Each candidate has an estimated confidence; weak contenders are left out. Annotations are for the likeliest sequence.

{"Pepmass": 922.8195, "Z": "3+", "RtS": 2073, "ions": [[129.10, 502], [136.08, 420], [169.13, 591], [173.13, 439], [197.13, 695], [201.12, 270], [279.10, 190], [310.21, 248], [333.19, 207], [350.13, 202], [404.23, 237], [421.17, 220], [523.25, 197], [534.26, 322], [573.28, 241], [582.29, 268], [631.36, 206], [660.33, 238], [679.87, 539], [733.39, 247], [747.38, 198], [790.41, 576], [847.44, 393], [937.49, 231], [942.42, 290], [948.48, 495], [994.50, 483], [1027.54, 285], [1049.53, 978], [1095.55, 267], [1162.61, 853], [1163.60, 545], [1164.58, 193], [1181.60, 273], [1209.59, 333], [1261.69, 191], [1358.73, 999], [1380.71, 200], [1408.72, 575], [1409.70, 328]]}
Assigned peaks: 129.10 -> y1-H2O, 136.08 -> immonium Y, 169.13 -> PV-CO internal, 197.13 -> PV internal, 279.10 -> b2, 310.21 -> PVI internal, 333.19 -> y2, 350.13 -> b3, 404.23 -> y3, 421.17 -> b4, 534.26 -> b5, 582.29 -> b11-H2O(2+), 631.36 -> y5, 660.33 -> b13-H2O(2+), 679.87 -> y12(2+), 847.44 -> y7, 948.48 -> y8, 1049.53 -> y9, 1162.61 -> y10, 1181.60 -> b11, 1261.69 -> y11, 1358.73 -> y12, 1380.71 -> a14, 1408.72 -> b14
Shortlist: {"YDAALKPYATSVGAPVITTTDNIAWK": "firm, 99%"}
Modified residues: none; Molecular formula: C127H196N30O39; Precursor mass error: +3.3 ppm; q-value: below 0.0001; From protein: GTP-binding protein (Celly_0729, F0RBU5); Residues: 19-44; Protein's organism: Cellulophaga lytica; Observed mass: 2765.437 Da; Residues the ladder does not order: Y1-D2, K6-S11, V12-A14, T20-D21, N22-I23, W25-K26

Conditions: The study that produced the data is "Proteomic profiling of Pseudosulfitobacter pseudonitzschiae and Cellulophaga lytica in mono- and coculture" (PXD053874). Species in the dataset: Cellulophaga lytica and Pseudosulfitobacter pseudonitzschiae. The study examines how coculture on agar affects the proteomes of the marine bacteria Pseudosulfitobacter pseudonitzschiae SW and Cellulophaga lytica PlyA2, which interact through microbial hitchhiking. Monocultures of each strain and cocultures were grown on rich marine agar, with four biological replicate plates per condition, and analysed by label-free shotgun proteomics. Recorded for this sample: material: cells from agar colonies; medium: RMAR agar (1.2% agar). Protease used: trypsin. Data were collected with HCD fragmentation on Orbitrap Exploris 480.